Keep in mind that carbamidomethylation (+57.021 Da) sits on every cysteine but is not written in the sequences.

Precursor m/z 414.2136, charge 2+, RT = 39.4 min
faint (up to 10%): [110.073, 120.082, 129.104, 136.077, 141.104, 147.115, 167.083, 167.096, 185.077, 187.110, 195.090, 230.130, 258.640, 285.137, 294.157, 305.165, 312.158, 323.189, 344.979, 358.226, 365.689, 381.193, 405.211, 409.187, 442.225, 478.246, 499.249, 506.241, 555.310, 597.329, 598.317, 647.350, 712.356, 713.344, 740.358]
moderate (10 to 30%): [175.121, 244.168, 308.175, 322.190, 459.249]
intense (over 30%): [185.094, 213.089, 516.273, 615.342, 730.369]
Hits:
1. PDVGHFR [0.99]
Chemical formula: C37H54N12O10 | Calculated monoisotopic mass: 826.4086 Da | Error: +4.9 ppm | Bond coverage: 6 of 6 | Source protein: Stromelysin-1 (MMP3, P08254) | Residues: 95-101 | Organism: Homo sapiens | Precursor neutral mass: 826.413 Da | Order not shown by the fragments: none
Peaks accounted for: 730.369 = y6; 615.342 = y5; 516.273 = y4; 213.089 = b2; 185.094 = a2; 308.175 = y5 2+; 175.121 = y1; 459.249 = y3; 322.190 = y2; 713.344 = y6-NH3; 110.073 = Imm-H; 312.158 = b3; 365.689 = y6 2+; 405.211 = prec-H2O 2+; 195.090 = int. GH; 499.249 = y4-NH3; 598.317 = y5-NH3; 258.640 = y4 2+; 294.157 = int. VGH; 120.082 = Imm-F; 409.187 = int. DVGH; 305.165 = y2-NH3; 712.356 = y6-H2O; 478.246 = a5; 285.137 = int. HF; 506.241 = b5; 167.096 = int. GH-CO; 442.225 = y3-NH3

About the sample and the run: Taxonomy: Homo sapiens. How were the ions fragmented? By HCD.